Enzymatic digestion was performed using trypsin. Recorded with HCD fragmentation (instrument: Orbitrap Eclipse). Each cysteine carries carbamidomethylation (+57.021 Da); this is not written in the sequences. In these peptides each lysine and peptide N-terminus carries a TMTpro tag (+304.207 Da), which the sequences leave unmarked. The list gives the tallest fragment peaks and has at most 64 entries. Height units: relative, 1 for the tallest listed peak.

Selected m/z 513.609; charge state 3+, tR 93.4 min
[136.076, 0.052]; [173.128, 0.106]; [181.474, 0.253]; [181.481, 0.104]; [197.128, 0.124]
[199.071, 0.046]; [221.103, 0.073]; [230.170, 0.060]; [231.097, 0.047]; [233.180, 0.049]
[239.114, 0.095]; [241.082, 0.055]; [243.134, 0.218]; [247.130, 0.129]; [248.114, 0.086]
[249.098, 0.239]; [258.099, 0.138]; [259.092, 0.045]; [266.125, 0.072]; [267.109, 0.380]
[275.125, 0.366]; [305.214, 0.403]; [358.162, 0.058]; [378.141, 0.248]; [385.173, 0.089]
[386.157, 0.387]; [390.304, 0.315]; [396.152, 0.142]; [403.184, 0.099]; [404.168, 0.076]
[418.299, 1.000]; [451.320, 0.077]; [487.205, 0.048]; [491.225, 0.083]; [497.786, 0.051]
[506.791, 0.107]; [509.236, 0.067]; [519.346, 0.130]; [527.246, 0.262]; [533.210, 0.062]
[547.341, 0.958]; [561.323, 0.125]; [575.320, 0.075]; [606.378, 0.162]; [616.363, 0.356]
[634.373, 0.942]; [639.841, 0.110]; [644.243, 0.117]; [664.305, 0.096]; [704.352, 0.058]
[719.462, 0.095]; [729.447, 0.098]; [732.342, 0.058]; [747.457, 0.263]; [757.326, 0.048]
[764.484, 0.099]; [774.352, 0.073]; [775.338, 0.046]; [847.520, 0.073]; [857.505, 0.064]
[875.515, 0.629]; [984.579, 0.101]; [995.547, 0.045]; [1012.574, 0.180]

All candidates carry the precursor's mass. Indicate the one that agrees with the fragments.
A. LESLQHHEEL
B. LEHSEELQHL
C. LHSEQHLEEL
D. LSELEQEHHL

Candidate A, LESLQHHEEL.

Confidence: very high, 99%
Annotation:
527.25: y4
664.31: y5
418.30: b1
547.34: b2
634.37: b3
747.46: b4
875.52: b5
1012.57: b6
506.79: b6(2+)
575.32: b7(2+)
639.84: b8(2+)
243.13: y2-H2O
509.24: y4-H2O
774.35: y6-H2O
775.34: y6-NH3
616.36: b3-H2O
729.45: b4-H2O
857.51: b5-H2O
995.55: b6-NH3
497.79: b6-H2O(2+)
390.30: a1
519.35: a2
606.38: a3
719.46: a4
847.52: a5
984.58: a6
231.10: EE-CO internal
239.11: HE-CO internal
241.08: EE-H2O internal
247.13: HH-CO internal
249.10: HE-H2O internal
259.09: EE internal
266.13: QH internal
267.11: HE internal
275.13: HH internal
378.14: HEE-H2O internal
386.16: HHE-H2O internal
396.15: HEE internal
403.18: QHH internal
404.17: HHE internal
533.21: HHEE internal
305.21: intact tag